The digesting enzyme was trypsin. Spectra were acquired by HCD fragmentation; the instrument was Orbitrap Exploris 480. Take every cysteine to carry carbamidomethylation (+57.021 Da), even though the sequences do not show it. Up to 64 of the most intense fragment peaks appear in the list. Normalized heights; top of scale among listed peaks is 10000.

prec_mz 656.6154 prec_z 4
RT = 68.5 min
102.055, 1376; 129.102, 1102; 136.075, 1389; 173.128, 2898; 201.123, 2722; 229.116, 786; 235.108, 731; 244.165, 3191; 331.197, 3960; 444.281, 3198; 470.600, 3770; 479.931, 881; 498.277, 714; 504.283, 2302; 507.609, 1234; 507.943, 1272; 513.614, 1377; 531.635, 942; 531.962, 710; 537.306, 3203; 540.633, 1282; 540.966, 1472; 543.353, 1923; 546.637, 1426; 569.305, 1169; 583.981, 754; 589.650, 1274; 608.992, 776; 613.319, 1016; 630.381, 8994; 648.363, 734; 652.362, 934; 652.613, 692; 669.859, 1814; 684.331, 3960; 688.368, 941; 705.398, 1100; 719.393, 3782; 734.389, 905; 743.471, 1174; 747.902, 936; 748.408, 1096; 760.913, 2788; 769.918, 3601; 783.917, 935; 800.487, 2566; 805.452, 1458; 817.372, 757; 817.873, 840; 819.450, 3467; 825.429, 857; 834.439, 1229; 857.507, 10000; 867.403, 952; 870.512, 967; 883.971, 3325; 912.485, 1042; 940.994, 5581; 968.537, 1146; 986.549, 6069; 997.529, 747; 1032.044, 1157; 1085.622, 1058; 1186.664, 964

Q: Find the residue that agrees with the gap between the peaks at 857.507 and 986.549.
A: The gap equals 129.042 and corresponds to glutamate (E), which has a residue mass of 129.043.

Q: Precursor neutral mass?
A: 2622.432 Da, the result of (m/z minus 1.00728) times 4.

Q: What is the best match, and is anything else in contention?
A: LRSPDDERKQIVTVEGGLSVISPK (0.99)

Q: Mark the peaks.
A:
* 102.055 = imm E
* 129.102 = y1-H2O
* 173.128 = VT-CO internal
* 201.123 = VT internal
* 229.116 = VE internal
* 244.165 = y2
* 331.197 = y3
* 444.281 = y4
* 479.931 = b12+++
* 513.614 = b13+++
* 543.353 = y5
* 546.637 = b14+++
* 569.305 = b5
* 589.650 = b15+++
* 613.319 = b10++
* 630.381 = y6
* 652.362 = parent-NH3++++
* 652.613 = parent-NH3++++ 13C
* 669.859 = b11++
* 684.331 = b6
* 719.393 = b12++
* 743.471 = y7
* 760.913 = b13-H2O++
* 769.918 = b13++
* 800.487 = y8
* 819.450 = b14++
* 857.507 = y9
* 883.971 = b15++
* 912.485 = b16++
* 940.994 = b17++
* 968.537 = y10-H2O
* 986.549 = y10
* 997.529 = b18++
* 1032.044 = b19-H2O++
* 1085.622 = y11
* 1186.664 = y12

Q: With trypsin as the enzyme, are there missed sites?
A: Cleavage was missed after R2, R8 and K9, for a total of 3.

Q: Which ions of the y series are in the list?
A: y2, y3, y4, y5, y6, y7, y8, y9, y10, y11 and y12.